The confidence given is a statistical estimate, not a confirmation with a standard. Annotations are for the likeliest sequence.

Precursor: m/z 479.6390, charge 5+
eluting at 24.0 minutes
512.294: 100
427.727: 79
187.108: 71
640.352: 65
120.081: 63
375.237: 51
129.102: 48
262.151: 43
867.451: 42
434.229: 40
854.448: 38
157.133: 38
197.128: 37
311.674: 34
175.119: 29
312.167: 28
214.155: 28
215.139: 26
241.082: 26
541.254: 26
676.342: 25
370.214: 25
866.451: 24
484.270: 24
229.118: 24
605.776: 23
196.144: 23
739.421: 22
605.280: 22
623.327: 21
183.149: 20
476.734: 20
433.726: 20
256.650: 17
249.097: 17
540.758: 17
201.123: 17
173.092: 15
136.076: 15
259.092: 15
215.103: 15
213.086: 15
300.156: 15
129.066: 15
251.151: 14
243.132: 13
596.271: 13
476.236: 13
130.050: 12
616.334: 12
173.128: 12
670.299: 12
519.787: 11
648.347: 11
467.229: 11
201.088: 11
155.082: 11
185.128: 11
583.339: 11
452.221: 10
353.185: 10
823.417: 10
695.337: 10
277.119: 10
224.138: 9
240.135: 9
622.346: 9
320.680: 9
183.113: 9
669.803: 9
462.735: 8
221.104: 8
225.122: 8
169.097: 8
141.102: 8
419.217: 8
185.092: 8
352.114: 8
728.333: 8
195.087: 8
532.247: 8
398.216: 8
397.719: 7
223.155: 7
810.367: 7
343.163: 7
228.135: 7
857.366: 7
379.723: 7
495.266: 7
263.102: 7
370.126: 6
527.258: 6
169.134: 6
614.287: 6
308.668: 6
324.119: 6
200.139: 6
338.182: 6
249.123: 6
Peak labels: y4 (512.294); y7^2 (427.727); internal DV-CO (187.108); y5 (640.352); Imm-F (120.081); y3 (375.237); y2 (262.151); y7 (854.448); internal AI-CO (157.133); y5-H2O^2 (311.674); y1 (175.119); y5-NH3^2 (312.167); a2 (214.155); internal IE-CO (215.139); internal EE-H2O (241.082); b9-NH3^2 (541.254); b6-NH3 (676.342); y6^2 (370.214); y8^2 (484.270); internal ID (229.118); b10-NH3^2 (605.776); y6 (739.421); b10-H2O^2 (605.280); y5-NH3 (623.327); b8-NH3^2 (476.734); y4^2 (256.650); b9-H2O^2 (540.758); internal LS (201.123); internal EA-CO (173.092); internal EE (259.092); internal DV (215.103); internal AID (300.156); internal HL (251.151); internal IE (243.132); prec-NH3^5 (476.236); internal LS-CO (173.128); b11-NH3^2 (670.299); y9^2 (519.787); internal EA (201.088); internal AI (185.128); b3-H2O (353.185); b7-NH3 (823.417); internal FE (277.119); b2-H2O (224.138); y5-H2O (622.346); y5^2 (320.680); internal LS-H2O (183.113); b11-H2O^2 (669.803); b2-NH3 (225.122); y7-NH3^2 (419.217); internal GH (195.087); internal HL-CO (223.155); internal DVQ (343.163); internal VQ (228.135); y4-NH3 (495.266); b10^2 (614.287); internal VQ-CO (200.139); b6-H2O^2 (338.182); internal FE-CO (249.123)
First choice: QIEKGHFEEEEAIDVQHLSR (very strong, 99%)
Modified residues: none
Theoretical neutral mass: 2393.1612 Da
Mass error: -1.1 ppm
Bond coverage: 10 of 19
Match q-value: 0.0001
Termini: one end was not made by the enzyme
Residues whose order the peaks leave open: Q1-E10

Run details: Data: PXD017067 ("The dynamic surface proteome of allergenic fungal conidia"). Conditions of this sample: organism: Alternaria alternata; material: resting conidia. Cleaved with trypsin. Spectra from Q Exactive.